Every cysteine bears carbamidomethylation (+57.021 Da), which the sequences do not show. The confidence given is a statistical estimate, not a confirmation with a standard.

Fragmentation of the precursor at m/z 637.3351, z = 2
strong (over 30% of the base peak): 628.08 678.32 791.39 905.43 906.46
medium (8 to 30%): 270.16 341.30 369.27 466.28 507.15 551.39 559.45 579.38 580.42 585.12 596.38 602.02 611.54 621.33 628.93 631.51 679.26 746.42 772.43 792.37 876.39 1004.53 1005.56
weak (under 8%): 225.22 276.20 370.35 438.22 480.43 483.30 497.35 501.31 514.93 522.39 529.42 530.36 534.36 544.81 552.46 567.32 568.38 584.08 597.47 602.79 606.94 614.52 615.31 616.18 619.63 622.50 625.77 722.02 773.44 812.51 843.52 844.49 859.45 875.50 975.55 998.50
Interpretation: VGLVNIGSEEEK (near certain, 99%)
Modifications: none | Molecular formula: C54H92N14O21 | Mass error: -0.4 ppm | Share of listed intensity explained: 67% | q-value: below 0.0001 | Neutral mass: 1272.656 Da
Ions assigned: 678.32 = y6, 905.43 = y8, 628.08 = prec-H2O++, 906.46 = y8 isotope, 791.39 = y7, 679.26 = y6 isotope, 596.38 = b6, 579.38 = b6-NH3, 1004.53 = y9, 466.28 = b5-NH3, 270.16 = b3, 621.33 = y5, 1005.56 = y9 isotope, 341.30 = a4, 369.27 = b4, 559.45 = y10++, 792.37 = y7 isotope, 580.42 = b6-NH3 isotope, 568.38 = a6, 534.36 = y4, 597.47 = b6 isotope, 998.50 = b10, 483.30 = b5, 276.20 = y2, 622.50 = y5 isotope

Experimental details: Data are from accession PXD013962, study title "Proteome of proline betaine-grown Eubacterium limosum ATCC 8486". The origin of the sample is Eubacterium limosum. The study asks which enzymes let the human gut acetogen Eubacterium limosum demethylate proline betaine to N-methyl proline. Cells grown on defined medium with proline betaine were profiled by proteomics, and the proteomes were compared with lactate-grown cells to find the proline betaine:tetrahydrofolate methyltransferase system. The sample: strain: ATCC 8486; material: cells; medium: defined medium with 50 mM proline betaine; treatment: growth substrate proline betaine. The peptides come from proteins digested with trypsin. Spectra from Orbitrap Fusion. Fragments were measured at unit resolution, so match them within 0.5 m/z.